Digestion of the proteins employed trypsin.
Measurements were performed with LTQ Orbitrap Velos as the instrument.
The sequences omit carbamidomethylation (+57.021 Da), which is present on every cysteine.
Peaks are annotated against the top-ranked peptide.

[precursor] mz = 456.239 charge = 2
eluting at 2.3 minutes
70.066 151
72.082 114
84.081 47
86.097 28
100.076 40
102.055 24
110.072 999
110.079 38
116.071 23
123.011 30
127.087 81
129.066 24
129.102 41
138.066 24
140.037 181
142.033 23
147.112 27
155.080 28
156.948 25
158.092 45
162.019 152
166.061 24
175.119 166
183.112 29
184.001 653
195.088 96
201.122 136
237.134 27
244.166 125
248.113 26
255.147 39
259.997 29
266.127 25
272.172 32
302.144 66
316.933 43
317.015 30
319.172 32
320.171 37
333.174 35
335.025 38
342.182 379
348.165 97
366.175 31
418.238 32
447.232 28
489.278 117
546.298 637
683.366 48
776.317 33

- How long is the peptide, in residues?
  Residues: 9.

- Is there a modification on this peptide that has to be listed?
  No, there is none to report.

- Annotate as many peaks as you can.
  72.082: immonium V
102.055: a1
110.072: immonium H
129.066: internal GA
158.092: y1-NH3
175.119: y1
195.088: internal HG
201.122: a2
237.134: internal VH
266.127: internal HGA
302.144: y3-NH3
319.172: y3
333.174: y7-H2O(2+)
342.182: y7(2+)
348.165: b3-H2O
366.175: b3
418.238: y4
447.232: prec-H2O(2+)
489.278: y5
546.298: y6

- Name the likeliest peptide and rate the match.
  EVHGAVGSR, probability 99%

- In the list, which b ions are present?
  b3.

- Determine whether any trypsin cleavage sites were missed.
  Missed sites: 0.

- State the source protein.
  Myelin protein P0 (MPZ, P25189), residues 37 to 45.

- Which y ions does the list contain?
  y1, y3, y4, y5, y6 and y7.